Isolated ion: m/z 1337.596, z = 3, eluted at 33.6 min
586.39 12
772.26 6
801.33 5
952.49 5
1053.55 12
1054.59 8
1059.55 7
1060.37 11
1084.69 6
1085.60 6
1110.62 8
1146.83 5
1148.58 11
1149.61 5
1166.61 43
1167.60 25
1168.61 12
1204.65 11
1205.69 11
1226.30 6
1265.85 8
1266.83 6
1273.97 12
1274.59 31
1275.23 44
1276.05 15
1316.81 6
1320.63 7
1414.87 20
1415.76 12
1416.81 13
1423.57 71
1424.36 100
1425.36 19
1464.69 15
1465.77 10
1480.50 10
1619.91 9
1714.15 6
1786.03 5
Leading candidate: SLLESEDC[Trioxidation]KLPSNPC[Carbamidomethyl]ATTNAC[Carbamidomethyl]EKPIGSC[Carbamidomethyl]VTNPC[Carbamidomethyl]GPR - 35%
Observed mass: 4009.766 Da
Fragment assignments: y5 at 586.39, y14++ at 772.26, y7 at 801.33, b9 at 1053.55, b9 M+1 at 1054.59, y19++ at 1059.55, b10-H2O at 1148.58, b10 at 1166.61, b10 M+1 at 1167.60, y11 at 1204.65, y13 or y26-NH3++ at 1414.87, y26++ at 1423.57, b13 at 1464.69, b13 M+1 at 1465.77

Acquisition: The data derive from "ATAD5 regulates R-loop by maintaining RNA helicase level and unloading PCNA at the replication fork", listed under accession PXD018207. organism=Homo sapiens. Sample details: strain: HEK293T; material: nuclear extract; extract: Strep-Tactin pull-down. Digestion: trypsin. Measured on Orbitrap Fusion Lumos (CID). Expect fragment mass errors of up to 0.5 m/z.